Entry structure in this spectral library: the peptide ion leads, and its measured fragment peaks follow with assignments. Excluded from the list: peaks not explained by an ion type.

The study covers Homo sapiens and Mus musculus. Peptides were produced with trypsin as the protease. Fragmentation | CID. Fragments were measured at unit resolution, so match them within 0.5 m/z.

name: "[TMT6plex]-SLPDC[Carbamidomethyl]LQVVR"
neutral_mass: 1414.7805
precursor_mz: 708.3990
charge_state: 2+
data:
  - peak_mz: 317.1
    h: 0.167
    ann: "b1"
  - peak_mz: 402.3
    h: 0.143
    ann: "a2"
  - peak_mz: 430.2
    h: 0.312
    ann: "b2"
  - peak_mz: 431.4
    h: 0.050
    ann: "b2 13C"
  - peak_mz: 642.2
    h: 0.527
    ann: "b4"
  - peak_mz: 643.3
    h: 0.208
    ann: "b4 13C"
  - peak_mz: 699.2
    h: 0.106
    ann: "parent-H2O^2"
  - peak_mz: 757.3
    h: 0.075
    ann: "y6-NH3"
  - peak_mz: 774.5
    h: 1.000
    ann: "y6"
  - peak_mz: 802.2
    h: 0.062
    ann: "b5"
  - peak_mz: 889.5
    h: 0.082
    ann: "y7"
  - peak_mz: 915.3
    h: 0.070
    ann: "b6"
  - peak_mz: 986.5
    h: 0.691
    ann: "y8"
  - peak_mz: 987.5
    h: 0.207
    ann: "y8 13C"
  - peak_mz: 1043.4
    h: 0.092
    ann: "b7"
  - peak_mz: 1099.4
    h: 0.074
    ann: "y9"
  - peak_mz: 1142.5
    h: 0.143
    ann: "b8"
  - peak_mz: 1241.5
    h: 0.184
    ann: "b9"
  - peak_mz: 1242.5
    h: 0.086
    ann: "b9 13C"
Confidence in the match: almost certain

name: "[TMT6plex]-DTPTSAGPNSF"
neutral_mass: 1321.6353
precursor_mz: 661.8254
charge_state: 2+
data:
  - peak_mz: 235.1
    h: 0.095
    ann: "y2-H2O"
  - peak_mz: 253.2
    h: 0.133
    ann: "y2"
  - peak_mz: 464.0
    h: 0.096
    ann: "y4"
  - peak_mz: 521.4
    h: 0.524
    ann: "y5"
  - peak_mz: 592.1
    h: 0.087
    ann: "y6"
  - peak_mz: 644.0
    h: 0.533
    ann: "b4"
  - peak_mz: 653.0
    h: 1.000
    ann: "parent-H2O^2"
  - peak_mz: 679.2
    h: 0.114
    ann: "y7"
  - peak_mz: 731.1
    h: 0.138
    ann: "b5"
  - peak_mz: 802.4
    h: 0.616
    ann: "b6"
  - peak_mz: 859.2
    h: 0.134
    ann: "b7"
  - peak_mz: 877.2
    h: 0.037
    ann: "y9"
  - peak_mz: 1070.4
    h: 0.622
    ann: "b9"
  - peak_mz: 1071.4
    h: 0.101
    ann: "b9 13C"
Confidence in the match: almost certain